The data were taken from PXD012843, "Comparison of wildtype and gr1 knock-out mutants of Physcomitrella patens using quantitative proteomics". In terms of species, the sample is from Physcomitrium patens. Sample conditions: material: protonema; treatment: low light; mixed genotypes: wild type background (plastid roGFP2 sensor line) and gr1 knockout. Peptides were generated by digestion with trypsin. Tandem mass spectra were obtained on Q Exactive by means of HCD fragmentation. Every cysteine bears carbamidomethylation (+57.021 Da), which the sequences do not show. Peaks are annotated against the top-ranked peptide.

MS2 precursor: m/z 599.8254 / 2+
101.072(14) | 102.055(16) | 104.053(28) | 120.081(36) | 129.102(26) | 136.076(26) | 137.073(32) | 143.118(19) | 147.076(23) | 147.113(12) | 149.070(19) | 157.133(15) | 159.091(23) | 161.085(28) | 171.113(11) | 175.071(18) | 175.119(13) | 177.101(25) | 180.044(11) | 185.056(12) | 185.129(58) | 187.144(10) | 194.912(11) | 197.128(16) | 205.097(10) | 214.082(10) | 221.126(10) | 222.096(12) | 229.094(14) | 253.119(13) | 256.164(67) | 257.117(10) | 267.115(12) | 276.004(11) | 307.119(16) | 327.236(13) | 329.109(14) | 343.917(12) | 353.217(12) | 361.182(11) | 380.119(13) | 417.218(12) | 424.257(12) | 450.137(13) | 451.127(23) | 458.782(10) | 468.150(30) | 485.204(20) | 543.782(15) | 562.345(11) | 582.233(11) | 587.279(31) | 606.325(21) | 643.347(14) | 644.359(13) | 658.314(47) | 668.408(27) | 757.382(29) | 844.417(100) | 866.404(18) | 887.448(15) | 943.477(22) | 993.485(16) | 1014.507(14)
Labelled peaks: {"175.119": "y1 +R", "361.182": "y3 +GE", "587.279": "y5 +PE", "658.314": "y6 +A", "757.382": "y7 +V", "844.417": "y8 +S", "943.477": "y9 +V", "1014.507": "y10 +A", "185.129": "b2 +LA", "256.164": "b3 +A", "424.257": "b5-18", "157.133": "a2", "102.055": "imm E"}
Putative peptide: LAAVSVAPEGER
Certainty: 0.99
Monoisotopic mass: 1197.6354 Da
Share of listed intensity explained: 34%
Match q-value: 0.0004
Source protein: Inositol-pentakisphosphate 2-kinase (LOC112287501, A0A2K1LB59)
Protein positions: 307-318
Organism: Physcomitrium patens
Neutral mass: 1197.636 Da